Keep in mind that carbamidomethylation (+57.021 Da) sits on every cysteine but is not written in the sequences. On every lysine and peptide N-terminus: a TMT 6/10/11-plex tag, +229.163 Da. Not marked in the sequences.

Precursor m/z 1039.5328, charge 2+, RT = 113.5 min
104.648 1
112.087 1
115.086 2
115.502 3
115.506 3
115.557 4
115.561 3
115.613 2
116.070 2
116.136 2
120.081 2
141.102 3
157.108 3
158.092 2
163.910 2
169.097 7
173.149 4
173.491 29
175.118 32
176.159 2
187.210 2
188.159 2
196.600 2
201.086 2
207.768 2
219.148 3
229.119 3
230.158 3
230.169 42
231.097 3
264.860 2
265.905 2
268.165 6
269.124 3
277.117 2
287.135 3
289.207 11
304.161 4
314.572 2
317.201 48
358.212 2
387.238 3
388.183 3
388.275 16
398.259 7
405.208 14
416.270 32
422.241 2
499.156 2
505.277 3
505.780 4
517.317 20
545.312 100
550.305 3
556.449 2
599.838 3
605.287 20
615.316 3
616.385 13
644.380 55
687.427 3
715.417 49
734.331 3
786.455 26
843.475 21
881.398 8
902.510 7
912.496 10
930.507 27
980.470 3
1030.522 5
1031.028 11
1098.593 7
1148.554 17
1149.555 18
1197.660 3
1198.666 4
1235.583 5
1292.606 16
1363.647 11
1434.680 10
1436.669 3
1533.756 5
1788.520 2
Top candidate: SVEVAAGSPAVFEAETER [99%]
PTMs: only the fixed ones | Elemental formula: C87[13C]4H145N22[15N]O32 | Calculated mass: 2077.0531 Da | Matched intensity: 87% | Backbone bonds with an ion: 15 of 17 | Observed mass: 2077.051 Da
Marked peaks: 112.087 imm(R-NH3), 120.081 imm(F), 141.102 internal PA-CO, 157.108 y1-H2O, 158.092 y1-NH3, 169.097 internal PA, 175.118 y1, 201.086 internal EA, 229.119 internal VE, 230.169 intact tag, 231.097 internal ET, 268.165 internal PAV, 277.117 internal FE, 287.135 y2-NH3, 289.207 a1, 304.161 y2, 317.201 b1, 388.183 y3-NH3, 388.275 a2, 398.259 b2-H2O, 405.208 y3, 416.270 b2, 517.317 a3, 545.312 b3, 605.287 y5, 615.316 internal PAVFEA, 616.385 a4, 644.380 b4, 687.427 a5, 715.417 b5, 734.331 y6, 786.455 b6, 843.475 b7, 881.398 y7, 902.510 a8, 912.496 b8-H2O, 930.507 b8, 980.470 y8, 1030.522 prec-H2O(2+), 1031.028 prec-H2O(2+) M+1, 1098.593 b10, 1148.554 y10, 1149.555 y10 M+1, 1197.660 b11, 1198.666 b11 M+1, 1235.583 y11, 1292.606 y12, 1363.647 y13, 1434.680 y14, 1533.756 y15

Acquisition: Sample: Sus scrofa domesticus. Protease: trypsin. Instrument = Orbitrap Fusion; fragmentation = HCD.